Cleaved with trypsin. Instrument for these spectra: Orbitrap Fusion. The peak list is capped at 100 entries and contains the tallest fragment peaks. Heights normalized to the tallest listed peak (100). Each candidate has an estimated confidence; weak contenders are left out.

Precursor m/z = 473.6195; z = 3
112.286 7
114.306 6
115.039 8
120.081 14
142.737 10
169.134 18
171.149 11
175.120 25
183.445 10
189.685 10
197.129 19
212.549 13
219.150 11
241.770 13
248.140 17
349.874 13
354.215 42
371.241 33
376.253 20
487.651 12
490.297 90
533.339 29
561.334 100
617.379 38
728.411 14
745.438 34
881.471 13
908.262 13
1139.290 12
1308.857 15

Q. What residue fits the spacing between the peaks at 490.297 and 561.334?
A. The gap comes to 71.037. The residue that fits is alanine (A), residue mass 71.037.

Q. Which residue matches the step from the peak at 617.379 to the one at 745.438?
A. The gap comes to 128.059. The residue that fits is glutamine (Q), residue mass 128.059.

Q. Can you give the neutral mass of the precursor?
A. (m/z − 1.00728) × 3 = 1417.837 Da.

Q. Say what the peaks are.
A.
y1 +R: 175.120
y3 +PV: 371.241
y5 +FV: 617.379
y6 +Q: 745.438
b1 +(tmtpro)-A: 376.253
b2 +N: 490.297
b3 +A: 561.334
y3-NH3: 354.215
y6-NH3: 728.411
a3: 533.339
internal-VP-CO: 169.134
internal-VP: 197.129
imm F: 120.081

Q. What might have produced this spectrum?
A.
1. (tmtpro)-ANAIQFVPVR | near certain, 99%

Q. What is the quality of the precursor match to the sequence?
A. Expected m/z 473.6195; deviation 0.0 ppm.